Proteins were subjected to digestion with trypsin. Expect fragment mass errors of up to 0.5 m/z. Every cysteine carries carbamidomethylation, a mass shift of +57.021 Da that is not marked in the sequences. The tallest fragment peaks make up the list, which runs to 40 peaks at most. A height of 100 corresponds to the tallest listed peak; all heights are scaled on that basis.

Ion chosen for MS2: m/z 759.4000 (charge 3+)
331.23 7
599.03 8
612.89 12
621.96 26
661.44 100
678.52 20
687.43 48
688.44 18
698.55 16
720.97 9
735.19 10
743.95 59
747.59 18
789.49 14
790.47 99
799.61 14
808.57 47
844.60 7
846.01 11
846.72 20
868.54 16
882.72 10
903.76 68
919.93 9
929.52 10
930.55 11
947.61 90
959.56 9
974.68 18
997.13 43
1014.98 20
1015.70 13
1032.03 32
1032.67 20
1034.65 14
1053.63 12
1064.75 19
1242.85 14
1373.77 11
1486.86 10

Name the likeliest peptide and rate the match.
GLLVSDIKEGTEMIEPFIER (prob. 0.99)

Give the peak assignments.
331.23 -> y5 2+ | 612.89 -> b12-H2O 2+ | 621.96 -> b12 2+ | 661.44 -> y5 | 678.52 -> b13-H2O 2+ | 687.43 -> b13 2+ | 698.55 -> b7 | 743.95 -> b14 2+ | 790.47 -> y6 | 799.61 -> b15-H2O 2+ | 808.57 -> b15 2+ or b8-H2O | 846.72 -> y14 2+ | 903.76 -> y7 or y15 2+ | 930.55 -> b17 2+ | 947.61 -> y16 2+ | 997.13 -> y17 2+ | 1034.65 -> y8 | 1053.63 -> y18 2+ | 1242.85 -> b12 | 1373.77 -> b13 | 1486.86 -> b14

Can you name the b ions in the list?
b7, b12, b13, b14 and b17.